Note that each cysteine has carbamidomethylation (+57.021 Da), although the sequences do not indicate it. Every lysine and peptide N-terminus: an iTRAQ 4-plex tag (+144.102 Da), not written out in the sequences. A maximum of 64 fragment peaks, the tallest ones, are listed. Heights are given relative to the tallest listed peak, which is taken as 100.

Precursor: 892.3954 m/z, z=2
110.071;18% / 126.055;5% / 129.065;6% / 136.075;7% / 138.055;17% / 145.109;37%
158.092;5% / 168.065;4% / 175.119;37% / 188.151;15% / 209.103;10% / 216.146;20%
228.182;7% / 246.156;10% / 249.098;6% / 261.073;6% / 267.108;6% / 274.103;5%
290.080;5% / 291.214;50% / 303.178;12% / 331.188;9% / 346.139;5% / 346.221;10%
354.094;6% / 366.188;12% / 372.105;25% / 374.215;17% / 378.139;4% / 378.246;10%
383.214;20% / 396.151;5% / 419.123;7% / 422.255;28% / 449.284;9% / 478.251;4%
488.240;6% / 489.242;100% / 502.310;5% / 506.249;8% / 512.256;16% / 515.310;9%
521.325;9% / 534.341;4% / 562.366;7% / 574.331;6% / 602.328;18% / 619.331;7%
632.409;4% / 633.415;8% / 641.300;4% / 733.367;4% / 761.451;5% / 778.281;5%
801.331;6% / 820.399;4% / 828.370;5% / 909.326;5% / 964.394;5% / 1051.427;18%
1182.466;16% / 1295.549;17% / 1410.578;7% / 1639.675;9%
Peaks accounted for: y1 (175.119), y2 (246.156), y3 (383.214), y4 (512.256), y5 (641.300), y6 (801.331), y7 (964.394), y8 (1051.427), y9 (1182.466), y10 (1295.549), y11 (1410.578), b1 (216.146), b2 (303.178), b3 (374.215), b4 (489.242), b5 (602.328), b6 (733.367), b7 (820.399), y1-NH3 (158.092), y3-NH3 (366.188), a1 (188.151), a3 (346.221), a5 (574.331), internal HA (209.103), internal EH-H2O (249.098), internal EH (267.108), internal SAD (274.103), internal CE (290.080), internal EEH-H2O (378.139), internal EEH (396.151), internal CEE (419.123), imm(H) (110.071), imm(Y) (136.075), cleaved tag (145.109)
Sequence: ASADLMSYCEEHAR
Conf.: high
Lower-ranked matches: none
Mods: only the fixed ones
Formula: C70[13C]3H114N21[15N]O26S2
Monoisotopic mass: 1782.7787 Da
Error: -1.4 ppm
Explained intensity: 63%
Bonds covered: 13 of 13
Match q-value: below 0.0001
Source protein: Guanine nucleotide-binding protein G(I)/G(S)/G(O) subunit gamma-12 (Gng12, Q9DAS9)
Taxon: Mus musculus
Stretches of unproven order: none

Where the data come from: Sample origin: Mus musculus. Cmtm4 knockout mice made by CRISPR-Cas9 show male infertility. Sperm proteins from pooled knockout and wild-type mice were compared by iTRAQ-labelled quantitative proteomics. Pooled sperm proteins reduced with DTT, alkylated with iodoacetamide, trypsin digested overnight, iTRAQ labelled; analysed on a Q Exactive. Sample conditions: material: sperm; itraq mix: Cmtm4 knockout and wild type. Proteins were subjected to digestion with trypsin. Mass spectrometer used: Q Exactive.